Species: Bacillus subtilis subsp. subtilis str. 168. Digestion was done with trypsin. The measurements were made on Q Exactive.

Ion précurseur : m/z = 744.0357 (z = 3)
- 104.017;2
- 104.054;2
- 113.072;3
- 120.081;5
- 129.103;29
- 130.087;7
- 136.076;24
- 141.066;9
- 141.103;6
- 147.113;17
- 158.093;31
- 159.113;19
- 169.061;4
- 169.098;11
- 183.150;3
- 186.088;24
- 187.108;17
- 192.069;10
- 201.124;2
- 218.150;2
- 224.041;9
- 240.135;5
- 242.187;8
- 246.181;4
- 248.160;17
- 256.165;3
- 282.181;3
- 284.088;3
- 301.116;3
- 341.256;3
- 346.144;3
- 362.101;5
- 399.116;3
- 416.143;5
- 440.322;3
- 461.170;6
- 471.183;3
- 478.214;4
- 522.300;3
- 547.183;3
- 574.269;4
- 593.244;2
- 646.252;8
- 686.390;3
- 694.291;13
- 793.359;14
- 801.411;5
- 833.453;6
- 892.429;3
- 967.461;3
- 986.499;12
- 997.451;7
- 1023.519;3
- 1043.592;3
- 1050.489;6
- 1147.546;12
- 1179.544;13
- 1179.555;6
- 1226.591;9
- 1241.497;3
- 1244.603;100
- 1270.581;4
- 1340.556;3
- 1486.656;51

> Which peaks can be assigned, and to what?
y(1) +K at 147.113, y(2) +T at 248.160, y(4) +DD at 478.214, y(5) +D at 593.244, y(6) +T at 694.291, y(7) +V at 793.359, y(8) +V at 892.429, y(10) +GT at 1050.489, y(11) +P at 1147.546, y(12) +P at 1244.603, b(2) +NA at 186.088, b(3) +D at 301.116, b(4) +D at 416.143, b(5) +M at 547.183, b(6) +V at 646.252, b(9) +IKV at 986.499, y(1)-H2O at 129.103, y(1)-NH3 at 130.087, y(12)-H2O at 1226.591, y(16)-H2O++ at 833.453, b(2)-NH3 at 169.061, b(3)-NH3 at 284.088, b(4)-NH3 at 399.116, a(2) at 158.093, int TV at 201.124, int IK at 242.187, int VIK at 341.256, int DMV at 346.144, int DDM at 362.101, int VIKV at 440.322, int DDMV at 461.170, Imm-M at 104.054

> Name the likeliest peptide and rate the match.
  NADDMVIKVPPGTVVTDDDTK (99%)

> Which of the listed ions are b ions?
b2, b3, b4, b5, b6 and b9.